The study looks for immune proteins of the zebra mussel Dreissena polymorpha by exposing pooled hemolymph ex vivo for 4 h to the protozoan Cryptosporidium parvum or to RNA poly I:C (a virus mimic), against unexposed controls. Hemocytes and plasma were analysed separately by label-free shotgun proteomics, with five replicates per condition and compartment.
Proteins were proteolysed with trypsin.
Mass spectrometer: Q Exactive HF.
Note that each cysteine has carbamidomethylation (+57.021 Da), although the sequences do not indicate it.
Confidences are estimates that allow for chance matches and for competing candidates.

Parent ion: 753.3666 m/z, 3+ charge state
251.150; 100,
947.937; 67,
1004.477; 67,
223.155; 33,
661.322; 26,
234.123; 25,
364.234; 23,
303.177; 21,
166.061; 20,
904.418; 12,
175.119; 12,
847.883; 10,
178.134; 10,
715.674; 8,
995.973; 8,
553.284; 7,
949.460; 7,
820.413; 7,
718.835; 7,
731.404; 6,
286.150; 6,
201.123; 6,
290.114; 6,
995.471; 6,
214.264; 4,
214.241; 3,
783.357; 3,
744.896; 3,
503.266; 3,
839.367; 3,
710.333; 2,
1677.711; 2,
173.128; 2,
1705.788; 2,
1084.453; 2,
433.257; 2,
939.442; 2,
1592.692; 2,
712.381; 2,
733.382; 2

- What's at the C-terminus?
  Residue: arginine (R).

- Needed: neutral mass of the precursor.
  In daltons, 2257.078, from (m/z − 1.00728) × 3.

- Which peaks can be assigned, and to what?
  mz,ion
175.119,y1 +R
303.177,y2 +Q
733.382,y6
820.413,y7 +S
949.460,y8 +E
553.284,y9++ +R
661.322,y11++ +SE
718.835,y12++ +D
783.357,y13++ +E
847.883,y14++ +E
904.418,y15++ +I
947.937,y16++ +S
1004.477,y17++ +I
715.674,y18+++ +H
251.150,b2 +LH
364.234,b3 +I
286.150,y2-NH3
1677.711,y14-NH3
839.367,y14-NH3++
995.471,y17-H2O++
995.973,y17-NH3++
433.257,b4-H2O
223.155,a2
173.128,internal IS-CO
201.123,internal IS

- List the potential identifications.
  LHISIEEDSERESLTSEQR
ID confidence: high, 99%
Not ruled out: none in contention